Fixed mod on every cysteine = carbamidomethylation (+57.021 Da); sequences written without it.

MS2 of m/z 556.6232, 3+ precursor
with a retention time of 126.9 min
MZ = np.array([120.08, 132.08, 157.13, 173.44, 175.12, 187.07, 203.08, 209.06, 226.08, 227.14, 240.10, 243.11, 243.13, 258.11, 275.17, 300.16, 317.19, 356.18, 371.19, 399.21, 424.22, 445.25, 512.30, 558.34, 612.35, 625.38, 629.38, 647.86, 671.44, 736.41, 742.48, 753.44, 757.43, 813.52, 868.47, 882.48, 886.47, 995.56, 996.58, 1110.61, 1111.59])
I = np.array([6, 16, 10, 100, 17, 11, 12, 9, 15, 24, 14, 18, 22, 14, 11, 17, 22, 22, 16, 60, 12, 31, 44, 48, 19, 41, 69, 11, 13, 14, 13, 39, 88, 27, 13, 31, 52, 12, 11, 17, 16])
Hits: {"NQMALDLEQLLSHR": 0.99}
Molecular formula: C70H118N22O23S
Calculated mass: 1666.8461 Da
Precursor error: +1.0 ppm
Share of listed intensity explained: 33%
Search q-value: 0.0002
Protein match: Progesterone immunomodulatory binding factor 1 (Pibf1, E9Q6K3)
Neutral mass: 1666.848 Da
Interpreted peaks: y1 175.12; b2-NH3 226.08; b2 243.11; int(ALD) 300.16; int(LEQ) 371.19; y3 399.21; y4 512.30; y10^2 612.35; y5 625.38; y11^2 647.86; y6-NH3 736.41; y6 753.44; y7 882.48; y8 995.56

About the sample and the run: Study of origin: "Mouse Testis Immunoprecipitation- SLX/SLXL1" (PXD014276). The specimen is from Mus musculus. Digestion: trypsin. The method of fragmentation was HCD.